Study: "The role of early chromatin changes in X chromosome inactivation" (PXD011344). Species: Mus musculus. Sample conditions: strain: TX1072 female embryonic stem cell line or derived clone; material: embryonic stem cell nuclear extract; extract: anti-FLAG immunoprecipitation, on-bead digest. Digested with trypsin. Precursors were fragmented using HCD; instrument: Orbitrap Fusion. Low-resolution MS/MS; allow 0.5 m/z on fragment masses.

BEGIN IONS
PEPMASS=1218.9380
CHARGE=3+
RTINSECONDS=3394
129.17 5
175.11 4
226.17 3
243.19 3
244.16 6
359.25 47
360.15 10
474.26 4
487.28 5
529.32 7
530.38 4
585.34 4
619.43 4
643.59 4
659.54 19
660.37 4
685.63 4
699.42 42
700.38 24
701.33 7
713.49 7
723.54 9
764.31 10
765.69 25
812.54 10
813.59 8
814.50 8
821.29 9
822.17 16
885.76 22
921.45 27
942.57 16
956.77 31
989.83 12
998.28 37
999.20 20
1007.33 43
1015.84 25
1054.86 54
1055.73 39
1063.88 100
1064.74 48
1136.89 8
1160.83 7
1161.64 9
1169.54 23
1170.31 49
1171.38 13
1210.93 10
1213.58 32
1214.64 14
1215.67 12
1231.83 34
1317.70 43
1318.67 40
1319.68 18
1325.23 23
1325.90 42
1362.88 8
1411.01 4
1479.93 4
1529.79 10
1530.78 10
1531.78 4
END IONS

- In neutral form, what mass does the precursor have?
  Computed: 3653.792 Da. Method: (m/z − 1.00728) × 3.

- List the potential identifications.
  {"KREDAITQQNTIQNEAATLPDPGTSYLPQDPSR": "high, 99%"}

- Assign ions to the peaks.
  175.11 y1; 244.16 y2-18; 359.25 y3; 360.15 y3+i; 474.26 y4; 529.32 b4; 585.34 y5-17; 643.59 b11^2; 659.54 y12^2; 699.42 y6; 700.38 y6+i; 713.49 b6; 764.31 b13^2; 765.69 y14^2; 812.54 y7; 821.29 b14^2; 822.17 y15^2; 885.76 b15^2; 921.45 b16^2; 942.57 b8; 956.77 b17^2; 998.28 b18-18^2; 1007.33 b18^2; 1054.86 b19-18^2; 1063.88 b19^2; 1169.54 b21^2; 1317.70 y12; 1318.67 y12+i; 1529.79 y14; 1530.78 y14+i

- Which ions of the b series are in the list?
  b4, b6, b8, b11, b13, b14, b15, b16, b17, b18, b19 and b21.

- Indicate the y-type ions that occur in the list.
  y1, y3, y4, y6, y7, y12, y14 and y15.

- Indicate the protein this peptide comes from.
  PRKC apoptosis WT1 regulator protein (Pawr, Q925B0), residues 181 to 213.

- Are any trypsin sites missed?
  The missed-cleavage count is 2, with no cut after K1 and R2.